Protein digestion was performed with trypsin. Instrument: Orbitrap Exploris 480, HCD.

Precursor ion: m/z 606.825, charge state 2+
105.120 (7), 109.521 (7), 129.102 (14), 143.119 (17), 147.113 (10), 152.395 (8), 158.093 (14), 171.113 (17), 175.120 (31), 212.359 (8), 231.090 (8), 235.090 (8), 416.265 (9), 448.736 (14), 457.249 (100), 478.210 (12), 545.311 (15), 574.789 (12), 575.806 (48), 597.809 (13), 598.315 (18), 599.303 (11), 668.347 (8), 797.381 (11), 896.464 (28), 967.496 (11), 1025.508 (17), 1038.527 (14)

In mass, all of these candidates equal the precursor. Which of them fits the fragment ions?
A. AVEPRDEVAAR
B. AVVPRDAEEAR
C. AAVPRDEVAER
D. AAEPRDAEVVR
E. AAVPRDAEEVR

Option A, AVEPRDEVAAR.

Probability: 0.99
Identified fragments: {"y8^2": 457.25, "y1": 175.12, "b8": 896.46, "precursor-NH3^2": 598.32, "b2": 171.11, "y9-NH3": 1025.51, "a2": 143.12, "y5": 545.31, "b10": 1038.53, "b8^2": 448.74, "y1-NH3": 158.09, "precursor-H2O^2": 597.81, "b7": 797.38, "b9": 967.50, "y4": 416.27, "b6": 668.35}